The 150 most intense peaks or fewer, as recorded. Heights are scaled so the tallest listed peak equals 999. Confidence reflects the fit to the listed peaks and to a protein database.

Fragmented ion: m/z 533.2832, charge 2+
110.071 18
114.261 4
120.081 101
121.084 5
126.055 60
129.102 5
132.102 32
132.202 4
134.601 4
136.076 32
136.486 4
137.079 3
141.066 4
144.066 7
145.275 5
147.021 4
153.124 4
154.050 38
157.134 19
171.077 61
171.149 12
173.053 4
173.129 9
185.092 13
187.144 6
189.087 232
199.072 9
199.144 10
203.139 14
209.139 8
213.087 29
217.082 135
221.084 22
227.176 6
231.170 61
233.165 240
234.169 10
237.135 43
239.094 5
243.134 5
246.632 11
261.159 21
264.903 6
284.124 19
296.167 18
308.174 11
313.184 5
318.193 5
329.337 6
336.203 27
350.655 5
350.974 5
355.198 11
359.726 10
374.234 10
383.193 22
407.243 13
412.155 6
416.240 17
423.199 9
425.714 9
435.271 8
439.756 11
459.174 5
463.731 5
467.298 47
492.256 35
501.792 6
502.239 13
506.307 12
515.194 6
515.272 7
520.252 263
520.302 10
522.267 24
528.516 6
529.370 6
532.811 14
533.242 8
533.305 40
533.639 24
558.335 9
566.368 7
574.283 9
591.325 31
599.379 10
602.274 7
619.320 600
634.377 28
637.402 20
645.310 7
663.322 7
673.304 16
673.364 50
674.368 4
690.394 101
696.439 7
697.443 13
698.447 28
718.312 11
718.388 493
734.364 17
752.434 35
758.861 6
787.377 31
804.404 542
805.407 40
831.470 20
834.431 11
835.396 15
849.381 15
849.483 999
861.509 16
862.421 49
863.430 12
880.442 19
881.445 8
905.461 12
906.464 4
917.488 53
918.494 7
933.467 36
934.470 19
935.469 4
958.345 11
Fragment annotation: y1 at 132.102; y2 at 231.170; y4 at 467.298; y5 at 566.368; y6 at 637.402; y7 at 752.434; y8 at 849.483; b2 at 217.082; b8 at 835.396; y8-H2O at 831.470; y8-H2O^2 at 416.240; b2-H2O at 199.072; b7-H2O at 718.312; a2 at 189.087; internal PDA at 284.124; internal AVH at 308.174; internal VHV at 336.203; internal PDAV at 383.193; internal AVHV at 407.243; internal DAVH at 423.199; internal VHVV at 435.271; internal PDAVH at 520.252; internal PDAVHV at 619.320; immonium H at 110.071
Leading candidate: SEPDAVHVVL
Confidence: high
Elemental formula: C47H76N12O16; Precursor error: +1.5 ppm; Matched intensity: 48%; Bond coverage: 7 of 9; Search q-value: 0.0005; Taxon: Homo sapiens; Neutral mass: 1064.552 Da; Residues whose order the peaks leave open: S1-E2, H7-V8
Probably mixed in: FIMDRAQAL (2+, m/z 532.78): y2 at 203.139; b2 at 261.159; y5 at 558.335; y6 at 673.364; b6 at 734.364; y7 at 804.404; b7 at 862.421; y8 at 917.488; b8 at 933.467

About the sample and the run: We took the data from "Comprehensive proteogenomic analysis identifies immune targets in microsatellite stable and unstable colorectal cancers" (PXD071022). Source species: Homo sapiens. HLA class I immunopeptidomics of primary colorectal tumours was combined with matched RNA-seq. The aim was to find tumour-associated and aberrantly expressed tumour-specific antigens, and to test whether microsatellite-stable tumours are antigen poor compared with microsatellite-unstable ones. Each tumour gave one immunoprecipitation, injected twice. Sample conditions: material: primary tumor tissue (colon); clinical group: colorectal adenocarcinoma; extract: HLA class I peptides (W6/32 immunoprecipitation). A protease was not used on the sample before the peptides were measured. The instrument was Orbitrap Ascend.